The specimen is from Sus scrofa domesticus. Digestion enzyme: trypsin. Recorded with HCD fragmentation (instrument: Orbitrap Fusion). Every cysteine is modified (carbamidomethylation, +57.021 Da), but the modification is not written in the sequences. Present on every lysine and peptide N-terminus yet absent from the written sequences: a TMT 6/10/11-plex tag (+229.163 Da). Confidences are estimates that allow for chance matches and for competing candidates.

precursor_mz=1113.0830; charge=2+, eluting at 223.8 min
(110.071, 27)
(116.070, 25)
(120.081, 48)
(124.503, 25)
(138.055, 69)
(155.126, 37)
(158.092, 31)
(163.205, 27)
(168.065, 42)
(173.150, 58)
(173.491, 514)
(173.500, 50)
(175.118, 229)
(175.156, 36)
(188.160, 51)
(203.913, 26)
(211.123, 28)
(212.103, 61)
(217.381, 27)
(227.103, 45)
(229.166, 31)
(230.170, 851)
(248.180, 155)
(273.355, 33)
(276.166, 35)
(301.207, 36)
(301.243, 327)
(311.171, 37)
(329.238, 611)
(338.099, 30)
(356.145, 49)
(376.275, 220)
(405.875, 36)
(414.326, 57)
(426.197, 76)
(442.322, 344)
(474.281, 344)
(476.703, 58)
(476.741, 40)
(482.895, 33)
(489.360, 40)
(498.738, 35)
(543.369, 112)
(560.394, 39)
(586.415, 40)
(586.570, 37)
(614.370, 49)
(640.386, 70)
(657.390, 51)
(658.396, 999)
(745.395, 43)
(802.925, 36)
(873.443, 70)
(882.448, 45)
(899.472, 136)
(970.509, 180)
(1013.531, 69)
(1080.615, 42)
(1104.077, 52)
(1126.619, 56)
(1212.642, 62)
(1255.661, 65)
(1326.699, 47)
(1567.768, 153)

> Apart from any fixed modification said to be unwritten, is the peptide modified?
No modification to report.

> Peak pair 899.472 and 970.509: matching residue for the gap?
The spacing of 71.037 matches alanine (A), whose residue mass is 71.037.

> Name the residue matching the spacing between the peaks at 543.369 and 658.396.
It works out to 115.027, which fits aspartate (D) (residue mass 115.027).

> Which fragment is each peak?
175.118: y1
474.281: y3
899.472: y7
970.509: y8
1212.642: y10
1567.768: y13
329.238: b1
442.322: b2
543.369: b3
658.396: b4
1013.531: b7
1126.619: b8
1255.661: b9
1326.699: b10
158.092: y1-NH3
882.448: y7-NH3
640.386: b4-H2O
301.243: a1
414.326: a2
1104.077: parent-H2O^2
212.103: int(PN)
227.103: int(PE)
311.171: int(PNV)
356.145: int(PEE)
426.197: int(PNVD)
230.170: whole tag

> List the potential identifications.
VITDPEELEAPNVDWLR - 0.99

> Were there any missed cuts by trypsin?
No missed sites.

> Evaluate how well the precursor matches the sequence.
Compared with the calculated m/z (1113.0862), the error amounts to -2.9 ppm.